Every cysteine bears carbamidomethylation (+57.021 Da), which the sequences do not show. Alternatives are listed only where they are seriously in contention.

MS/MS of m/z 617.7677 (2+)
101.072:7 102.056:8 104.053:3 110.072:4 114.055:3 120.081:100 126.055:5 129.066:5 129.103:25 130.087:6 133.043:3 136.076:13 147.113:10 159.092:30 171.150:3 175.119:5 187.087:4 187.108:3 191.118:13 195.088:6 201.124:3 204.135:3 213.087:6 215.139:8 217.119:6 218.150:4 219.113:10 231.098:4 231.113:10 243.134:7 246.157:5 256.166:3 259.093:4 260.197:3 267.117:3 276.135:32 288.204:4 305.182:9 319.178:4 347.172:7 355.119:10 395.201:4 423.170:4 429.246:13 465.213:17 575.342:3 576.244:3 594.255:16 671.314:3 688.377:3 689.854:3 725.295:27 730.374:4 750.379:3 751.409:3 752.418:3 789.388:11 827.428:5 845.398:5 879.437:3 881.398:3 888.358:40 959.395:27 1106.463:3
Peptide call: GAFAYMECSAK
Confidence: very high
Mass error: +4.1 ppm | Cleavages seen: 9 of 10 | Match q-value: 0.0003 | Source protein: Ras-like GTP-binding protein RHO (LOC116305465, A0A6P8IVC8) | Residues whose order the peaks leave open: G1-A2
Ions assigned: a2+ = 101.072, immonium E = 102.056, immonium M = 104.053, immonium F = 120.081, b2+ = 129.066, y1-H2O+ = 129.103, y1-NH3+ = 130.087, immonium C(cam) = 133.043, immonium Y = 136.076, y1+ = 147.113, int(AF-CO) = 191.118, y2-NH3+ = 201.124, y2+ = 218.150, int(AF) = 219.113, b3+ = 276.135, y3+ = 305.182, a4+ = 319.178, b4+ = 347.172, y4+ = 465.213, y5-H2O+ = 576.244, y5+ = 594.255, y6+ = 725.295, y7+ = 888.358, y8+ = 959.395, y9+ = 1106.463

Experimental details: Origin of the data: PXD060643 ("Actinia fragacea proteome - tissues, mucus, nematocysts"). The sample was sourced from Actinia fragacea. Sample details: extract: SDT buffer protein extract, trypsin digest. Digest: trypsin. Acquisition details: instrument Q Exactive HF, fragmentation HCD.